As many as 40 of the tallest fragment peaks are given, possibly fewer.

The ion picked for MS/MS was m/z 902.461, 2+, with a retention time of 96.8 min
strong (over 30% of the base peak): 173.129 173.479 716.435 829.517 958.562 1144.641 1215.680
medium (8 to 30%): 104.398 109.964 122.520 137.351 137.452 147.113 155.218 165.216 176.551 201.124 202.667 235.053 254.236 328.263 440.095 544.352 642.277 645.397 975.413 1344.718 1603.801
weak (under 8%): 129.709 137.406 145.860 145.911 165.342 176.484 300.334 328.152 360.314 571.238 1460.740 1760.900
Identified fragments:
y1 +K	147.113
y5	544.352
y6 +T	645.397
y7 +A	716.435
y8 +L	829.517
y9 +E	958.562
y10 +W	1144.641
y11 +A	1215.680
y12 +E	1344.718
y15 +GSD	1603.801
b2 +SI	201.124
b9	975.413
b6-H2O	571.238
b7-H2O	642.277
a2	173.129
Best match: SIGSDEAWELATNALVK
How sure: 0.99
Theoretical neutral mass: 1802.9050 Da
Intensity explained: 62%
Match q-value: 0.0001
From protein: Threonine--tRNA ligase (thrS, Q728R5)
Precursor neutral mass: 1802.907 Da

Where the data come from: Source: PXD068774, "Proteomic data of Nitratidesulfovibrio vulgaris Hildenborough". Derived from Nitratidesulfovibrio vulgaris str. Hildenborough. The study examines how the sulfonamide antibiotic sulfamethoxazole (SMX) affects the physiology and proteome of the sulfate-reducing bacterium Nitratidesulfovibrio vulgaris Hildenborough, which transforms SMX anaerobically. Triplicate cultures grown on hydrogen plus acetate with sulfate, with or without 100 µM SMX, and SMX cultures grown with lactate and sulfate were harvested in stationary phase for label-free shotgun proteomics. Sample conditions: strain: Hildenborough DSM 644; material: whole cell pellet; treatment: no sulfamethoxazole; dose: 0 µM; medium: hydrogen, acetate, sulfate; time: day 31, late stationary phase; extract: tryptic digest of crude extract. Enzymatic digestion was performed using trypsin. Instrument used: Orbitrap Fusion. Fragmentation used: HCD.